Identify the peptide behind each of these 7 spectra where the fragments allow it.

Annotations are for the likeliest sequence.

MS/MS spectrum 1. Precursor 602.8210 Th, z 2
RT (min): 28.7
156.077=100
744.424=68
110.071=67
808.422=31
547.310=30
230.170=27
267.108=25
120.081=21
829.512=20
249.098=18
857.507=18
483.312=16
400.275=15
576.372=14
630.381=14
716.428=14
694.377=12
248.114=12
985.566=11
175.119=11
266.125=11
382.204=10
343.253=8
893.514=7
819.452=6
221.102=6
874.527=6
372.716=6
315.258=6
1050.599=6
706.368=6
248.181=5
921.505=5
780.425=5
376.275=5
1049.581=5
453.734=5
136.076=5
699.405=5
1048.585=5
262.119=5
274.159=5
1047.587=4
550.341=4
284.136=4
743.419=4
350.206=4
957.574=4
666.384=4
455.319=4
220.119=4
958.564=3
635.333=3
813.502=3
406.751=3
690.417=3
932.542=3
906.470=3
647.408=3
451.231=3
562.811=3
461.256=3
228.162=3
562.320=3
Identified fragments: 156.077 [y1], 284.136 [y2], 343.253 [b1], 400.275 [b2], 547.310 [b3], 694.377 [b4], 808.422 [b5], 921.505 [b6], 266.125 [y2-H2O], 267.108 [y2-NH3], 483.312 [b3-CH4SO], 630.381 [b4-CH4SO], 744.424 [b5-CH4SO], 857.507 [b6-CH4SO], 985.566 [b7-CH4SO], 315.258 [a1], 666.384 [a4], 780.425 [a5], 893.514 [a6], 262.119 [int(FN)], 110.071 [imm H], 120.081 [imm F], 230.170 [intact tag]
Assignment: [+229.1629]-LGM[+15.9949]FNIQH
Match probability: 0.99
Monoisotopic mass: 1203.6273 Da
Precursor mass error: +0.1 ppm
Observed mass: 1203.627 Da
Peptide ends: one end was not made by the enzyme
Order not fixed by the main ion series: none

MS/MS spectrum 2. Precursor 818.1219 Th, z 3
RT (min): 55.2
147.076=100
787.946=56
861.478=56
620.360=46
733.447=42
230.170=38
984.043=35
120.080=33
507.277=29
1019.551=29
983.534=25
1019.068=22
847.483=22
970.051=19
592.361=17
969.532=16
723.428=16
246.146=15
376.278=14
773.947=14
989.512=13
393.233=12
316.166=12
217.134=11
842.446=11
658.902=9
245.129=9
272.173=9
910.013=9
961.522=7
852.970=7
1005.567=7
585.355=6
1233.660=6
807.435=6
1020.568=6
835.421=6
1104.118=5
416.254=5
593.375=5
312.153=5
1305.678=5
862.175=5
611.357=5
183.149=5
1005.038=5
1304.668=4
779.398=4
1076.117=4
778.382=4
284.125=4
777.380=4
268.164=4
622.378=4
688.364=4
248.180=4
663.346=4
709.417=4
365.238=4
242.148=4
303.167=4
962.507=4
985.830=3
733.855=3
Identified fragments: 147.076 [y1], 246.146 [y2], 303.167 [y3], 416.254 [y4], 393.233 [b1], 507.277 [b2], 620.360 [b3], 733.447 [b4], 658.902 [b7 2+], 723.428 [b8 2+], 787.946 [b9 2+], 861.478 [b10 2+], 910.013 [b11 2+], 983.534 [b12 2+], 1019.068 [b13 2+], 1104.118 [b15 2+], 989.512 [y9-H2O], 852.970 [b10-NH3 2+], 365.238 [a1], 592.361 [a3], 217.134 [int(FP-CO)], 242.148 [int(ALG)], 245.129 [int(FP)], 316.166 [int(PFA)], 842.446 [int(PEK[+229.1629]EE)], 120.080 [imm F], 230.170 [intact tag], 984.043 [b12 2+ M+1]
Assignment: [+229.1629]-YNILPEK[+229.1629]EEFPFALGVQ
Match probability: 0.99
Monoisotopic mass: 2451.3455 Da
Precursor mass error: -0.7 ppm
Observed mass: 2451.344 Da
Peptide ends: one end was not made by the enzyme
Order not fixed by the main ion series: P5-K7

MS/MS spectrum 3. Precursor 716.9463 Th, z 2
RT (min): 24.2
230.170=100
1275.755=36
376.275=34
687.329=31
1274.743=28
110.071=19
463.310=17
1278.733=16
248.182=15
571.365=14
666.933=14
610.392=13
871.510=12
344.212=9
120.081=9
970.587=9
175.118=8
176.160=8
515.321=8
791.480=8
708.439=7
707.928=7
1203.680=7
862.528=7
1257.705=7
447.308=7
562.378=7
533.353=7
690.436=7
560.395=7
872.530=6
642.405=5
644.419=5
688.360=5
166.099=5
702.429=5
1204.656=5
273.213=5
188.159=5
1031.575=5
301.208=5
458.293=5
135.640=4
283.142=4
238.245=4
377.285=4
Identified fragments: 376.275 [y1], 463.310 [y2], 562.378 [y3], 690.436 [y4], 791.480 [y5], 862.528 [y6], 571.365 [b2], 642.405 [b3], 871.510 [b5], 970.587 [b6], 707.928 [precursor-H2O 2+], 708.439 [precursor-NH3 2+], 230.170 [intact tag]
Assignment: [+229.1629]-LK[+100.0160]ATQVSK[+229.1629]
Match probability: 0.90
Monoisotopic mass: 1431.8703 Da
Precursor mass error: +5.4 ppm
Observed mass: 1431.878 Da
Order not fixed by the main ion series: L1-K2

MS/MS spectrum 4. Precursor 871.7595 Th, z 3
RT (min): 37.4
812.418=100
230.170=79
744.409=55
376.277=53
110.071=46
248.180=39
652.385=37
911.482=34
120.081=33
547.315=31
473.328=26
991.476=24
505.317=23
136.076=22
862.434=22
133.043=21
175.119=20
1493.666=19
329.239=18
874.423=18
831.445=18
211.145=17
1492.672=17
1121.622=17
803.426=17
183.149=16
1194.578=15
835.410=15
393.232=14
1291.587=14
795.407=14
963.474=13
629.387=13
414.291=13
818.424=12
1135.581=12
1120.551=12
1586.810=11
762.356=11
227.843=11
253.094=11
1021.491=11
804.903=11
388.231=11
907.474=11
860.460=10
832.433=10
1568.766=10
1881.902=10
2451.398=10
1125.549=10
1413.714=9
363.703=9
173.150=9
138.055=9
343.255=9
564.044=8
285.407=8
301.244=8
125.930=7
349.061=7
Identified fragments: 376.277 [y1], 505.317 [y2], 652.385 [y3], 812.418 [y4], 911.482 [y5], 1121.622 [y7], 343.255 [b1], 414.291 [b2], 629.387 [b5], 744.409 [b6], 831.445 [b7], 991.476 [b8], 1291.587 [b11], 1492.672 [b14], 795.407 [y4-NH3], 963.474 [a8], 120.081 [imm F], 133.043 [imm C(cam)], 230.170 [intact tag], 1493.666 [b14 M+1]
Assignment: [+229.1629]-LAGGTDSC[+57.0215]QGDSGGPLVC[+57.0215]FEK[+229.1629]
Match probability: 0.99
Monoisotopic mass: 2612.2616 Da
Precursor mass error: -1.9 ppm
Observed mass: 2612.257 Da
Peptide ends: one end was not made by the enzyme
Order not fixed by the main ion series: G3-T5, Q9-D11, S12-G14, P15-L16

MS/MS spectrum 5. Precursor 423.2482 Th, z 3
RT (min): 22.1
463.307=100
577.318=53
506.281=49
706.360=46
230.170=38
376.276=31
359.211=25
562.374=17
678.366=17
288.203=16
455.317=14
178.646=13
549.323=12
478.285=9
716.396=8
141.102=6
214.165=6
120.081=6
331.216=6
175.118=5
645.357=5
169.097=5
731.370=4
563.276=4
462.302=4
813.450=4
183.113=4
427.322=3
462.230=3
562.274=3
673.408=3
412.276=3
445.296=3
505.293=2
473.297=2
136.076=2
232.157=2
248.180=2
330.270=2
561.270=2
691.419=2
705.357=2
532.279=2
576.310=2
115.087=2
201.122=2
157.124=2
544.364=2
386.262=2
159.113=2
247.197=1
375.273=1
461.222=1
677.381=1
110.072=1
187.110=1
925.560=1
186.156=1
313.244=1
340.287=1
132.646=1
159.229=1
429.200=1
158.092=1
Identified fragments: 376.276 [y1], 463.307 [y2], 232.157 [y2 2+], 562.374 [y3], 691.419 [y4], 359.211 [b1], 506.281 [b2], 577.318 [b3], 706.360 [b4], 445.296 [y2-H2O], 544.364 [y3-H2O], 673.408 [y4-H2O], 331.216 [a1], 478.285 [a2], 549.323 [a3], 678.366 [a4], 159.113 [int(VS-CO)], 169.097 [int(VS-H2O)], 187.110 [int(VS)], 120.081 [imm F], 230.170 [intact tag]
Assignment: [+229.1629]-EFAEVSK[+229.1629]
Match probability: 0.99
Monoisotopic mass: 1266.7225 Da
Precursor mass error: +0.2 ppm
Observed mass: 1266.723 Da
Peptide ends: one end was not made by the enzyme
Order not fixed by the main ion series: none

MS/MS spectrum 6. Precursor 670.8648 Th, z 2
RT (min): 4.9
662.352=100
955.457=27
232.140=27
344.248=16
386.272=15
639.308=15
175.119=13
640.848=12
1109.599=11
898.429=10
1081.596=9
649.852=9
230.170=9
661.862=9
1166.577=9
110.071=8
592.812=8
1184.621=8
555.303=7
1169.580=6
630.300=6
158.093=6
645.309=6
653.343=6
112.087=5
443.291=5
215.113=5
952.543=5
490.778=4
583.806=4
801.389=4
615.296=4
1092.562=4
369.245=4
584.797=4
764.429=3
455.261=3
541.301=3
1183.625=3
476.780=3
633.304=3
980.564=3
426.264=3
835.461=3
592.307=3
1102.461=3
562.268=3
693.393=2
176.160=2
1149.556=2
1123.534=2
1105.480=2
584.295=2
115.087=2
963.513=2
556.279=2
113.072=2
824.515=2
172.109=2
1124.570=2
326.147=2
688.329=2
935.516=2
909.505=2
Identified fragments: 175.119 [y1], 232.140 [y2], 688.329 [y8], 801.389 [y9], 898.429 [y10], 955.457 [y11], 386.272 [b1], 443.291 [b2], 909.505 [b8], 455.261 [b8 2+], 980.564 [b9], 490.778 [b9 2+], 1109.599 [b10], 555.303 [b10 2+], 583.806 [b11 2+], 158.093 [y1-NH3], 215.113 [y2-NH3], 426.264 [b2-NH3], 693.393 [b5-NH3], 764.429 [b6-NH3], 835.461 [b7-NH3], 963.513 [b9-NH3], 1092.562 [b10-NH3], 1081.596 [a10], 661.862 [precursor-H2O 2+], 662.352 [precursor-NH3 2+], 112.087 [imm R-NH3], 230.170 [intact tag]
Assignment: [+229.1629]-RGPP[+15.9949]GAAGAEGR
Match probability: 0.75
Observed mass: 1339.715 Da

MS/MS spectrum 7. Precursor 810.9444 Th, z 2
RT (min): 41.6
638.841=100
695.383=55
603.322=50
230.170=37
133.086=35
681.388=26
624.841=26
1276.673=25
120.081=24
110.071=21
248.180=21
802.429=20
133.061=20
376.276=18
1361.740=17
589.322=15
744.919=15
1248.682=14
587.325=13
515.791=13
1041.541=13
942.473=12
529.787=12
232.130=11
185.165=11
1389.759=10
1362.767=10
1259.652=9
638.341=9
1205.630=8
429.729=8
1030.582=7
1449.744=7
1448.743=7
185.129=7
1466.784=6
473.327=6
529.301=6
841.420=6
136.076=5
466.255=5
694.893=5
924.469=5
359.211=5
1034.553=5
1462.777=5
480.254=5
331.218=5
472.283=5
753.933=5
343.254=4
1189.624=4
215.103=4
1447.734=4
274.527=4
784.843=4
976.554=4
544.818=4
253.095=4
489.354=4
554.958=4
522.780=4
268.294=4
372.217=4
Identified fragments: 133.061 [y1], 232.130 [y2], 359.211 [b1], 587.325 [b3], 480.254 [b6 2+], 529.787 [b7 2+], 1205.630 [b8], 603.322 [b8 2+], 1276.673 [b9], 638.841 [b9 2+], 1389.759 [b10], 695.383 [b10 2+], 744.919 [b11 2+], 215.103 [y2-NH3], 841.420 [b5-NH3], 942.473 [b6-NH3], 1041.541 [b7-NH3], 1259.652 [b9-NH3], 331.218 [a1], 1248.682 [a9], 802.429 [precursor-NH3 2+], 185.129 [int(AL)], 120.081 [imm F], 230.170 [intact tag]
Assignment: [+229.1629]-ELDRDTVFALVN
Match probability: 0.99
Monoisotopic mass: 1619.8722 Da
Precursor mass error: +1.3 ppm
Observed mass: 1619.874 Da
Peptide ends: one end was not made by the enzyme
Order not fixed by the main ion series: L2-D3, R4-T6

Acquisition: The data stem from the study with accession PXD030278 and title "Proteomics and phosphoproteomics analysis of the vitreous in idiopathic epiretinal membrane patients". Sample source (organism): Homo sapiens. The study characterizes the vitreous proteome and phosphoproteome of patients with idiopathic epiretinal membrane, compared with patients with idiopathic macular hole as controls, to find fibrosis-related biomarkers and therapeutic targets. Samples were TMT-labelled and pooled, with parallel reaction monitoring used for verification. Experimental condition: material: vitreous humor. Cleaved with trypsin. Instrument: Orbitrap Exploris 480 (fragmentation by HCD).